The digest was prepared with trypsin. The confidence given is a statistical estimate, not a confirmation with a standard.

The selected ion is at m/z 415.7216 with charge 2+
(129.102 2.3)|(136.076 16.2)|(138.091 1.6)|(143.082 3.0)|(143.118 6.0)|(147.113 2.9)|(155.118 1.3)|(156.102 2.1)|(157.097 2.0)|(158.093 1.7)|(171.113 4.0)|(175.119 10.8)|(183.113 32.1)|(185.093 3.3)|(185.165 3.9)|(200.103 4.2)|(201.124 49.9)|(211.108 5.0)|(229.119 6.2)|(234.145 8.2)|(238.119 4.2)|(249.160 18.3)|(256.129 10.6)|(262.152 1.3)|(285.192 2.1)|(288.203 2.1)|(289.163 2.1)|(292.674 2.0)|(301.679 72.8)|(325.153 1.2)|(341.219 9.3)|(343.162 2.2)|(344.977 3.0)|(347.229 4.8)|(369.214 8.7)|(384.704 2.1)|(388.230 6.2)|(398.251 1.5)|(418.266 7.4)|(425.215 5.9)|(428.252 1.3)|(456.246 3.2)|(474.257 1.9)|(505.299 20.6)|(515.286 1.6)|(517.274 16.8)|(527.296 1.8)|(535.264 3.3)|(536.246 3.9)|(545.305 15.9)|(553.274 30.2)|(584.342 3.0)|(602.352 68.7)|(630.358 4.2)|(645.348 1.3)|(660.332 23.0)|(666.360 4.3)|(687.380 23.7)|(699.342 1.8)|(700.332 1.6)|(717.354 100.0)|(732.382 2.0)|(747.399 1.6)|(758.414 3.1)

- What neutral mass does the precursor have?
  The expression (m/z − 1.00728) × 2 evaluates to 829.429 Da.

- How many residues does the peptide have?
  Length: 7 residues.

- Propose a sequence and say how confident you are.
  IGDEQIR [99%]

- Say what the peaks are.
  a2 = 143.118, y1-NH3 = 158.093, b2 = 171.113, y1 = 175.119, y2 = 288.203, y3-H2O = 398.251, y4-H2O = 527.296, y4 = 545.305, y5 = 660.332, y6-H2O = 699.342, y6-NH3 = 700.332, y6 = 717.354
Likely interfering peptide: AAGLEVNR (2+, m/z 415.23): b2 = 143.082, b3 = 200.103, y2 = 289.163, y3 = 388.230, y4 = 517.274, y5 = 630.358, y6 = 687.380, y7 = 758.414